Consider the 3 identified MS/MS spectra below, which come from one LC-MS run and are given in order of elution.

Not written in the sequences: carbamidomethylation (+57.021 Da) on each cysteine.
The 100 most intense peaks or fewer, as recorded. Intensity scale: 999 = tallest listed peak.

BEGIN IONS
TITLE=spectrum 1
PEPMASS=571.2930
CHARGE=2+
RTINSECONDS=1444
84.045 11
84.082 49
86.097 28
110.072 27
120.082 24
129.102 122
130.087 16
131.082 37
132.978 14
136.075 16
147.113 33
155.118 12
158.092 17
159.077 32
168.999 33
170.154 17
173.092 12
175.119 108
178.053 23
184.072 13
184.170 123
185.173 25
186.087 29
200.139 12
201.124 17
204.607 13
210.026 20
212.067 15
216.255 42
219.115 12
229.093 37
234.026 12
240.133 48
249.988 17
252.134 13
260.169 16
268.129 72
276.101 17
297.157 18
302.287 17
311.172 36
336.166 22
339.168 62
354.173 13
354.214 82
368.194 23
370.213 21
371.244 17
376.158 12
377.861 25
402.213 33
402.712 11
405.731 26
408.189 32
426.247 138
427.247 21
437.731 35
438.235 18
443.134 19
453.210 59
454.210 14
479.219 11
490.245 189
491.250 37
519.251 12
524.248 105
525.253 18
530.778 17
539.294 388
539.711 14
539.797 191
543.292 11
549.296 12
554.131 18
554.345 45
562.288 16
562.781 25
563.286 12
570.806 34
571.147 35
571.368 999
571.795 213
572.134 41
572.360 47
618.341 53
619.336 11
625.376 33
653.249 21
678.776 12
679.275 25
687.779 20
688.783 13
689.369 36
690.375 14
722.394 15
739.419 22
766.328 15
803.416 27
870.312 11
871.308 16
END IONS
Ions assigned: 175.119 y1 +R, 490.245 y4 +PAM(+15.99), 618.341 y5 +K, 689.369 y6 +A, 803.416 y7 +N, 402.213 y7(2+), 437.731 y8(2+) +A, 268.129 b3 +(-17.03)-QGV, 339.168 b4 +A, 453.210 b5 +N, 524.248 b6 +A, 158.092 y1-NH3, 426.247 y4-CH4SO, 554.345 y5-CH4SO, 625.376 y6-CH4SO, 739.419 y7-CH4SO, 370.213 y7-CH4SO(2+), 405.731 y8-CH4SO(2+), 84.045 a1, 240.133 a3, 311.172 a4, 539.294 precursor-CH4SO(2+), 562.288 precursor-H2O(2+), 562.781 precursor-NH3(2+), 84.082 K-NH3 immonium, 402.712 y7(2+) M+1, 427.247 y4-CH4SO M+1, 438.235 y8(2+) M+1, 454.210 b5 M+1, 491.250 y4 M+1, 525.253 b6 M+1, 539.797 precursor-CH4SO(2+) M+1, 563.286 precursor-NH3(2+) M+1, 690.375 y6 M+1
Putative IDs:
  (-17.03)-QGVANAKPAM(+15.99)R (prob. 0.99)

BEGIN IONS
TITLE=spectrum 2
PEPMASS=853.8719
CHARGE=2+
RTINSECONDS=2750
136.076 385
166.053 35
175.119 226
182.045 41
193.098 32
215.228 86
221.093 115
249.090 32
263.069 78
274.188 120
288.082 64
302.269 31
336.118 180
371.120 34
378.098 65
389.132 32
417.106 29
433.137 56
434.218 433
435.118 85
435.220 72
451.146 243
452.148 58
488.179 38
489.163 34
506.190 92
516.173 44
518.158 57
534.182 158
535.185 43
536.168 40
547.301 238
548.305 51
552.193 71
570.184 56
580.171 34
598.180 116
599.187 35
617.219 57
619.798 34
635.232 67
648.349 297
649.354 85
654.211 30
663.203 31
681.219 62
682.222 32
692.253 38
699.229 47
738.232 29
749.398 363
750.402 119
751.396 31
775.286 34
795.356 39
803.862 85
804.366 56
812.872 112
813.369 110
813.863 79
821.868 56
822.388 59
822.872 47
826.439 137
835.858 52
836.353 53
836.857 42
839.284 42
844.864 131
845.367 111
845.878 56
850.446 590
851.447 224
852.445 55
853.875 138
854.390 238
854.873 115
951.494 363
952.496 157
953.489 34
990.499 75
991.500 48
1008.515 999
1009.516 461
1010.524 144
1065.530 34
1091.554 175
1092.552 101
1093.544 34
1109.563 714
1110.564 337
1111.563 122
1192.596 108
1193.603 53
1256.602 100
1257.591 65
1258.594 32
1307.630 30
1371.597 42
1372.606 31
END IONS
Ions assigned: 175.119 y1 +R, 274.188 y2 +V, 434.218 y3 +C, 547.301 y4 +L, 648.349 y5 +T, 749.398 y6 +T, 850.446 y7 +T, 951.494 y8 +T, 1008.515 y9 +G, 1109.563 y10 +T, 1256.602 y11 +M(+15.99), 221.093 b2 +YG, 336.118 b3 +D, 451.146 b4 +D, 598.180 b5 +M(+15.99), 699.229 b6 +T, 990.499 y9-H2O, 1091.554 y10-H2O, 1192.596 y11-CH4SO, 619.798 y11-H2O(2+), 1307.630 y12-CH4SO, 433.137 b4-H2O, 534.182 b5-CH4SO, 580.171 b5-H2O, 635.232 b6-CH4SO, 681.219 b6-H2O, 692.253 b7-CH4SO, 839.284 b8-H2O, 193.098 a2, 570.184 a5, 821.868 precursor-CH4SO(2+), 844.864 precursor-H2O(2+), 853.875 precursor(2+), 249.090 internal M(+15.99)T, 263.069 internal DM(+15.99), 288.082 internal GDD, 378.098 internal DDM(+15.99), 435.118 internal GDDM(+15.99), 136.076 Y immonium, 435.220 y3 M+1, 452.148 b4 M+1, 535.185 b5-CH4SO M+1, 548.305 y4 M+1, 599.187 b5 M+1, 649.354 y5 M+1, 682.222 b6-H2O M+1, 750.402 y6 M+1, 845.367 precursor-H2O(2+) M+1, 851.447 y7 M+1, 852.445 y7 M+2, 952.496 y8 M+1, 991.500 y9-H2O M+1, 1009.516 y9 M+1, 1010.524 y9 M+2, 1092.552 y10-H2O M+1, 1110.564 y10 M+1, 1111.563 y10 M+2, 1193.603 y11-CH4SO M+1
Putative IDs:
  YGDDM(+15.99)TGTTTTLCVR (prob. 0.99)

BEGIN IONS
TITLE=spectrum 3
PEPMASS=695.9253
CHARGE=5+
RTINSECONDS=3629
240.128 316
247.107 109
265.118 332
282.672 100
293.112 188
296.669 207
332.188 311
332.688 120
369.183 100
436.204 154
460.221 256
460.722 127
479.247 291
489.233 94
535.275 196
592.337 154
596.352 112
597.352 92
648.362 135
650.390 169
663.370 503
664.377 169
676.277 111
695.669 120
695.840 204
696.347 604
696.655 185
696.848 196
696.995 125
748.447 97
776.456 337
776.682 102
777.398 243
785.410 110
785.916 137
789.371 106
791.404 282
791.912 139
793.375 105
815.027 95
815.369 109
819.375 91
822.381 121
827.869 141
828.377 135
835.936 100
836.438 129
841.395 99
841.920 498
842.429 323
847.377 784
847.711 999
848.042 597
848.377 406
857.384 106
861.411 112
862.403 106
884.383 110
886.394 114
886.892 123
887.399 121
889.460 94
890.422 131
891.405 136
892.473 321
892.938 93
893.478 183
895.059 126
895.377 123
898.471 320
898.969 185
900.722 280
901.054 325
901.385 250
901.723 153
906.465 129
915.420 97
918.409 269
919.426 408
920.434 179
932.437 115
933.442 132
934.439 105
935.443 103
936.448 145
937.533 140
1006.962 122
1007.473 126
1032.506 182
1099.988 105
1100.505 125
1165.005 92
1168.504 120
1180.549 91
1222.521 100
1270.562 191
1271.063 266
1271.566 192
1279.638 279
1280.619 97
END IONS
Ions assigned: 827.869 y14(2+), 1006.962 y17(2+) +TEK, 1099.988 y18(2+) +W, 776.682 y19(3+) +E, 815.027 y20(3+) +D, 1270.562 y21(2+) +P, 900.722 y22(3+) +C, 479.247 b4, 240.128 b4(2+), 592.337 b5 +L, 296.669 b5(2+), 663.370 b6 +A, 332.188 b6(2+), 776.456 b7 +L, 847.377 b14(2+), 936.448 y9-NH3, 332.688 b6(2+) M+1, 664.377 b6 M+1, 815.369 y20(3+) M+1, 828.377 y14(2+) M+1, 901.054 y22(3+) M+1, 901.385 y22(3+) M+2, 901.723 y22(3+) M+3, 1271.063 y21(2+) M+1, 1271.566 y21(2+) M+2
Putative IDs:
  RHNALALCPDEWTEKWDEDRDEGTYAGIK (prob. 0.90)

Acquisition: Taxonomy: Ectocarpus siliculosus. Conditions of this sample: strain: Ec32; material: histones from isolated nuclei; extract: acid-extracted histones, SDS-PAGE gel band, protease digest. Digestion was done with trypsin. Mass spectrometer Q Exactive HF-X, fragmentation HCD.